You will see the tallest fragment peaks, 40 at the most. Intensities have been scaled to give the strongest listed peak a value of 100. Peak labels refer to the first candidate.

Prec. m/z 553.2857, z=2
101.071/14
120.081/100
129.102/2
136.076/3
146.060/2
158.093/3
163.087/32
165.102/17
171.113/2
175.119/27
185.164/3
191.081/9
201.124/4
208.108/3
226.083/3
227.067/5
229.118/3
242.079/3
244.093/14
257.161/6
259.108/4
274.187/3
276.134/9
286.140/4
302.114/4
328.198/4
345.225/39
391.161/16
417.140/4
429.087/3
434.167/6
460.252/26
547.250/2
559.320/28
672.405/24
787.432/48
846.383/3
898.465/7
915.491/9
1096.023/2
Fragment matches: y1 +R = 175.119, y2 +V = 274.187, y3 +A = 345.225, y4 +D = 460.252, y5 +V = 559.320, y6 +L = 672.405, y7 +D = 787.432, y8 +Q = 915.491, b1 +(+43.01)-F = 191.081, b3 +QD = 434.167, b4 +L = 547.250, y1-NH3 = 158.093, y2-NH3 = 257.161, y3-NH3 = 328.198, y8-NH3 = 898.465, b2-NH3 = 302.114, b3-NH3 = 417.140, a1 = 163.087, int AV = 171.113, int DL-CO = 201.124, int DL = 229.118, int QD = 244.093, int VDA = 286.140, Imm-Q = 101.071, Imm-F = 120.081
Potential peptides:
1. (+43.01)-FQDLVDAVR (prob. 99%)
Mods: carbamylation on the N-terminus
Molecular formula: C48H76N14O16
Precursor mass error: +0.4 ppm
Intensity explained: 85%
Bonds covered: 8 of 8
Protein: Thrombospondin-1 (THBS1, P07996)
Residues the ladder does not order: none

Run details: Sample organism: Homo sapiens. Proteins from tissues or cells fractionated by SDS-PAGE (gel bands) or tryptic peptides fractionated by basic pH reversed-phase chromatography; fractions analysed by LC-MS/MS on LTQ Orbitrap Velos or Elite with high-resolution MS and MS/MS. Sample conditions: clinical group: histologically normal; time: adult; material: platelets; extract: basic reversed-phase peptide fractionation; method: basic reversed-phase fractionation, LTQ Orbitrap Velos; fraction: 25. The protease here was trypsin. The data were collected using HCD fragmentation.